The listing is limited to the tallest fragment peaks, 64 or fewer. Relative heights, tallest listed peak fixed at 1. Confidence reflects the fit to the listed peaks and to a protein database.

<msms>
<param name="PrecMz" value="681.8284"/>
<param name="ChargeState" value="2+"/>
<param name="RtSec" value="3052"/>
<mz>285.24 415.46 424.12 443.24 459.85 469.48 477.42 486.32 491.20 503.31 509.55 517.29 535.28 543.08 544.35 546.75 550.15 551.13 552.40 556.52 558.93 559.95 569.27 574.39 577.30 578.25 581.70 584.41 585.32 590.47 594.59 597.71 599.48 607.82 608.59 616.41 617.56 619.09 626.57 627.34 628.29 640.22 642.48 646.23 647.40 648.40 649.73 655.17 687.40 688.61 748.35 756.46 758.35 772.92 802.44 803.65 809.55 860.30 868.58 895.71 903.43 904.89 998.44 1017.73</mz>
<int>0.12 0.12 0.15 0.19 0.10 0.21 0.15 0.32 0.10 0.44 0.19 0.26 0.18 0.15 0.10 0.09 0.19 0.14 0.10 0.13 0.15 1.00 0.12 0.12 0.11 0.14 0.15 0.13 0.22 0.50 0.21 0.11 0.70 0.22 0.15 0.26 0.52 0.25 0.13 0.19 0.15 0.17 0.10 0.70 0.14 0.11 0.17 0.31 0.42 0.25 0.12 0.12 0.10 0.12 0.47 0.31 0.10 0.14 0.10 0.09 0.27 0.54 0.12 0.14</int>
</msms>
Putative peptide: EDTNTDALRKAE
P(correct): 99%
Close rivals: none
Modifications: none | Calculated monoisotopic mass: 1361.6423 Da | Intensity explained: 26% | Bond coverage: 7 of 11 | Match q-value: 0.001 | From protein: Ribosome-associated molecular chaperone sks2 (sks2, Q10284) | Species: Schizosaccharomyces pombe | Measured neutral mass: 1361.642 Da
Annotated peaks:
503.31: y4
559.95: y10++
616.41: y5
617.56: y11++
687.40: y6
802.44: y7
860.30: b8
903.43: y8
998.44: b9-H2O

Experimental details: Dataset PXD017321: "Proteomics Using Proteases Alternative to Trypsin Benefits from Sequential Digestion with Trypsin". Source organism: Schizosaccharomyces pombe OY26. Experimental condition: strain: oy26; material: whole cell lysate; extract: in-gel digest with GluC. Enzyme used for proteolysis: Glu-C. These are CID spectra acquired on LTQ Orbitrap Elite. The fragment scans are low resolution (about ±0.5 m/z).